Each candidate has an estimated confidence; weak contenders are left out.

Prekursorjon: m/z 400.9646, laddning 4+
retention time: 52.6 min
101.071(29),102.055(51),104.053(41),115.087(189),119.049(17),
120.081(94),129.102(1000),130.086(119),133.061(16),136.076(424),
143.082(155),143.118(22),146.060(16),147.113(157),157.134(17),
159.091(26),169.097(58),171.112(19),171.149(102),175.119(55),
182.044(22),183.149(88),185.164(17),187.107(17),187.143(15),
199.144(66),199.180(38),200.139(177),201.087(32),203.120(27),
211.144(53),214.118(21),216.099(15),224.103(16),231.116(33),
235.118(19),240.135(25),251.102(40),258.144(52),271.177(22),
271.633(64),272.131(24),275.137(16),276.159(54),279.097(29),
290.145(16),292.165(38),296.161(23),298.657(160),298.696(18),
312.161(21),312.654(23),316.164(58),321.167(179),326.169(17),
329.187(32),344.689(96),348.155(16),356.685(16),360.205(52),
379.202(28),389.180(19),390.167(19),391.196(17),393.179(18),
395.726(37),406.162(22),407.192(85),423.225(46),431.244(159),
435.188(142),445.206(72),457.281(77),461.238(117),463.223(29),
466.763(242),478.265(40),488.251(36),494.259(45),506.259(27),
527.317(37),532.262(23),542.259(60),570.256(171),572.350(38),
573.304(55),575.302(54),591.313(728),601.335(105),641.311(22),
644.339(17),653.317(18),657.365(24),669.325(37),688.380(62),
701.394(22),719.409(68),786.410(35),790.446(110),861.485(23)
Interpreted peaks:
mz,ion
147.113,y1 +K
423.225,y3 +FE
494.259,y4 +A
591.313,y5 +P
296.161,y5(2+)
719.409,y6 +K
360.205,y6(2+)
790.446,y7 +A
395.726,y7(2+)
861.485,y8 +A
431.244,y8(2+)
466.763,y9(2+) +A
292.165,b2 +YK
407.192,b3 +D
570.256,b4 +Y
669.325,b5 +V
129.102,y1-H2O
130.086,y1-NH3
258.144,y2-H2O
573.304,y5-H2O
701.394,y6-H2O
275.137,b2-NH3
389.180,b3-H2O
390.167,b3-NH3
542.259,a4
214.118,int. AAA
271.177,int. AAK
316.164,int. PAF
348.155,int. AFE
445.206,int. PAFE
506.259,int. KDYV
102.055,imm E
120.081,imm F
136.076,imm Y
Candidate peptides:
  YKDYVAAAKPAFEK, probability 99%
Mods: none
Molecular formula: C76H113N17O21
Calculated monoisotopic mass: 1599.8297 Da
Precursor error: -0.2 ppm
Intensity explained: 57%
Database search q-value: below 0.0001
Order not shown by the fragments: Y1-K2, F12-E13

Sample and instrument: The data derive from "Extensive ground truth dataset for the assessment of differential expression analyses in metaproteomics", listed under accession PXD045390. Digestion was done with trypsin. Acquired on Orbitrap Exploris 480 with HCD.